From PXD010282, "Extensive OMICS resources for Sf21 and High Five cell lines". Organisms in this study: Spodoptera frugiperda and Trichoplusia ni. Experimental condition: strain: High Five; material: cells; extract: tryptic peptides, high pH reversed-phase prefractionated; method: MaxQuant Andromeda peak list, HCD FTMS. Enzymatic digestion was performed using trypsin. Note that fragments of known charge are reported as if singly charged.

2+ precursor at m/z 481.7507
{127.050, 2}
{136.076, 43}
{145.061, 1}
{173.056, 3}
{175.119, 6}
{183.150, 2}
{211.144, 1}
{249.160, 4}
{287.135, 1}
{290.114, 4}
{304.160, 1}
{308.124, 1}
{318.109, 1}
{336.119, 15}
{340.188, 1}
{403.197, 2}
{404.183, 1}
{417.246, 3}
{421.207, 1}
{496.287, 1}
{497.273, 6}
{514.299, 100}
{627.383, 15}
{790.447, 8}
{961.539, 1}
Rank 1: GDYLPLER
Reliability: 0.99
Formula: C43H67N11O14 | Precursor mass error: -0.1 ppm | Bond coverage: 6 of 7 | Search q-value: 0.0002 | Precursor neutral mass: 961.487 Da | Order not fixed by the main ion series: G1-D2
Ion assignments:
{127.050, 2} [n/a]
{136.076, 43} [imm. Y]
{145.061, 1} [a2]
{173.056, 3} [b2]
{175.119, 6} [y1]
{183.150, 2} [internal LP-CO]
{211.144, 1} [internal LP]
{249.160, 4} [n/a]
{287.135, 1} [y2-NH3]
{290.114, 4} [n/a]
{304.160, 1} [y2]
{308.124, 1} [a3]
{318.109, 1} [b3-H2O]
{336.119, 15} [b3]
{340.188, 1} [internal PLE]
{403.197, 2} [n/a]
{404.183, 1} [n/a]
{417.246, 3} [y3]
{421.207, 1} [n/a]
{496.287, 1} [y4-H2O]
{497.273, 6} [y4-NH3]
{514.299, 100} [y4]
{627.383, 15} [y5]
{790.447, 8} [y6]
{961.539, 1} [n/a]